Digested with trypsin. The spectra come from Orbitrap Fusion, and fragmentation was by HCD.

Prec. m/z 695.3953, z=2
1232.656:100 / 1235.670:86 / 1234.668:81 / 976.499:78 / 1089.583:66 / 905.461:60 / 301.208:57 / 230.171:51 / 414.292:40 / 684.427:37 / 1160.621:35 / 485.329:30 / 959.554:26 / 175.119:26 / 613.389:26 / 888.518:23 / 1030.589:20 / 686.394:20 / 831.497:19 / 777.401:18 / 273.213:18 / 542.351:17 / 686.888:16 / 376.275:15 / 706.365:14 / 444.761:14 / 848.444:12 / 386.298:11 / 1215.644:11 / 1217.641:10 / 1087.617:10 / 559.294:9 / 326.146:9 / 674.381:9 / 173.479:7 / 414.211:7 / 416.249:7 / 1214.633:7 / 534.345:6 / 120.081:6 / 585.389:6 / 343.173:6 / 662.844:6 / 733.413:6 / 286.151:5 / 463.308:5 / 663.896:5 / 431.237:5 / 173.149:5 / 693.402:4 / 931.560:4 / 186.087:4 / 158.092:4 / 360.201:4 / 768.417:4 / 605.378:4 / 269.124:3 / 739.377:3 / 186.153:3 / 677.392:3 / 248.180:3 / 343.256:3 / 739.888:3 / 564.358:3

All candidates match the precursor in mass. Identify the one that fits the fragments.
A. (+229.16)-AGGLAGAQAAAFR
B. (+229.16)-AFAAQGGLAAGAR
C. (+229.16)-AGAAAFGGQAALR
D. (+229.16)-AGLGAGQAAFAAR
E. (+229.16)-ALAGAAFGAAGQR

Best fit: E
Matched b and y ions per candidate: 3 for A, 4 for B, 3 for C, 3 for D and 21 for E.

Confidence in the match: 99%
Fragment ions: 120.081 (imm(F)) | 158.092 (y1-NH3) | 175.119 (y1) | 186.087 (int. GQ) | 230.171 (whole tag) | 273.213 (a1) | 286.151 (y2-NH3) | 301.208 (b1) | 343.173 (y3-NH3) | 360.201 (y3) | 386.298 (a2) | 414.211 (y4-NH3) | 414.292 (b2) | 431.237 (y4) | 485.329 (b3) | 542.351 (b4) | 559.294 (y6) | 613.389 (b5) | 684.427 (b6) | 686.394 (prec-H2O²⁺) | 686.888 (prec-NH3²⁺) | 706.365 (y7) | 777.401 (y8) | 831.497 (b7) | 848.444 (y9) | 888.518 (b8) | 905.461 (y10) | 931.560 (a9) | 959.554 (b9) | 976.499 (y11) | 1030.589 (b10) | 1087.617 (b11) | 1089.583 (y12)